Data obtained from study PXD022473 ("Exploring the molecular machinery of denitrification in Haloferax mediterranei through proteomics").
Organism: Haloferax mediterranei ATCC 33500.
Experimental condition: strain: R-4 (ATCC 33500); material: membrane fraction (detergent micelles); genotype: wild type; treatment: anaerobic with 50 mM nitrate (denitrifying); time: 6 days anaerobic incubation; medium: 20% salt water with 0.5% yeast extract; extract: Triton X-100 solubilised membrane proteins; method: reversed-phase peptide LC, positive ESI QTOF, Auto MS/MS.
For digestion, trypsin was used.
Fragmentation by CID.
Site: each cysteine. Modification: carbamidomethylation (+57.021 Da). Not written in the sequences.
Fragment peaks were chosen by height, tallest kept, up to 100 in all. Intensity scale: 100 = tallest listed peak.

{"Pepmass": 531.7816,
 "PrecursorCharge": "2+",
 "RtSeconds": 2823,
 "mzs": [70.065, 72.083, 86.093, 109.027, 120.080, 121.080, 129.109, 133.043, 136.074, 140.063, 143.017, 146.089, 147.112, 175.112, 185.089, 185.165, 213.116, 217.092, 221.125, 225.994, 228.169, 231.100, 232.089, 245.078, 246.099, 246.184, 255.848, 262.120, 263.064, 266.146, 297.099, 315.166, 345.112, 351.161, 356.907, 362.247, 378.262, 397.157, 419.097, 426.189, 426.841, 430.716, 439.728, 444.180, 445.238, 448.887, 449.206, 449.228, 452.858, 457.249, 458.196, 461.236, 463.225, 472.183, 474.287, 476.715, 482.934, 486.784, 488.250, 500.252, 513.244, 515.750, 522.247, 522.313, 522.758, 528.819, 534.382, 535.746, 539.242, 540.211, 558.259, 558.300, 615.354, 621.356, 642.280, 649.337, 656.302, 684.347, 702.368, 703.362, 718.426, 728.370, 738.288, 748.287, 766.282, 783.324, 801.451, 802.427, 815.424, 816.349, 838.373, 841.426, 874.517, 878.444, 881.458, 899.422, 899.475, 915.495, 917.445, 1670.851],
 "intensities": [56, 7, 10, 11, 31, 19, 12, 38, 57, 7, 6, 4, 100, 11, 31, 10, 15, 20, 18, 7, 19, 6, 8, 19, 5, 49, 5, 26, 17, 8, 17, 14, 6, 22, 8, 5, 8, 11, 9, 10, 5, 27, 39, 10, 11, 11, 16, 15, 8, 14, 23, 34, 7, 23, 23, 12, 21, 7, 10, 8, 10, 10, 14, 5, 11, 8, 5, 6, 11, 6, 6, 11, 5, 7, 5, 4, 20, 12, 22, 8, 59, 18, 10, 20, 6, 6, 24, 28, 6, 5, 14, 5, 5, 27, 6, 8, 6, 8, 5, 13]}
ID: FNVNNDLVK
Assignment confidence: 99%
Modifications: none | Calculated mass: 1061.5506 Da | Cleavages seen: 6 of 8 | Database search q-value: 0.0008 | Source protein: Ribonuclease J (rnj, I3R851) | Precursor neutral mass: 1061.549 Da | Stretches of unproven order: D6-L7
Fragment ions:
147.112 y1
246.184 y2
120.080 Imm-F
262.120 b2
801.451 y7
458.196 b4-NH3
474.287 y4
702.368 y6
228.169 y2-H2O
899.422 b8-NH3
915.495 y8
72.083 Imm-V